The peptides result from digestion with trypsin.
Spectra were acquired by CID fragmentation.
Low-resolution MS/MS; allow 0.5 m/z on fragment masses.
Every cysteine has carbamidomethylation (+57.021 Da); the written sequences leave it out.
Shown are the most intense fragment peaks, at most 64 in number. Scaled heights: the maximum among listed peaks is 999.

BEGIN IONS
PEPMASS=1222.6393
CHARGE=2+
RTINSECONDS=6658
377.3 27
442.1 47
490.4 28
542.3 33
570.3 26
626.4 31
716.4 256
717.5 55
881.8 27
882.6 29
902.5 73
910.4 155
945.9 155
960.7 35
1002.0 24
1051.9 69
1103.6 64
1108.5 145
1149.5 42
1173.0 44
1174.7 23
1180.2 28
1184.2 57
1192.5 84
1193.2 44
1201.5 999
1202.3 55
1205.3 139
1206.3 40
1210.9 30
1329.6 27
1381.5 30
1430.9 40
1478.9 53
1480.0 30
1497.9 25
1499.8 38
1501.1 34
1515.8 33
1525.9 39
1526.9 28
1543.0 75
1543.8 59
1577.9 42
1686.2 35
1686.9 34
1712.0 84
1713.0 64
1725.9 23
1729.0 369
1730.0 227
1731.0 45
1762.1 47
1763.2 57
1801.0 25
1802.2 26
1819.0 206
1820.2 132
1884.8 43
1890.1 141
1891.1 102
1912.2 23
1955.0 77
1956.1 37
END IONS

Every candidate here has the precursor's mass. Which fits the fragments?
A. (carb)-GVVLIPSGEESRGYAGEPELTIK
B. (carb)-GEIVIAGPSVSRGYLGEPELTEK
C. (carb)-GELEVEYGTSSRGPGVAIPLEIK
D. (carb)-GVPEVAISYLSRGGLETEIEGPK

B, peptide (carb)-GEIVIAGPSVSRGYLGEPELTEK. Per candidate, the matched b and y ions number 3 for A, 22 for B, 5 for C and 5 for D.

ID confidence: probable
Fragment assignments:
377.3 → y3
442.1 → b4
490.4 → y4
626.4 → b6
716.4 → y6
717.5 → y6+i
881.8 → y16^2
902.5 → y8
910.4 → y17^2
945.9 → y18^2
1051.9 → y20^2
1108.5 → y21^2
1173.0 → y22^2
1478.9 → y13
1480.0 → y13+i
1525.9 → b15-NH3
1526.9 → b15-NH3+i
1543.0 → b15
1577.9 → y14
1712.0 → b17-NH3
1713.0 → b17-NH3+i
1729.0 → b17
1730.0 → b17+i
1762.1 → y16
1763.2 → y16+i
1801.0 → y17-H2O
1802.2 → y17-H2O+i
1819.0 → y17
1820.2 → y17+i
1890.1 → y18
1891.1 → y18+i
1955.0 → b19
1956.1 → b19+i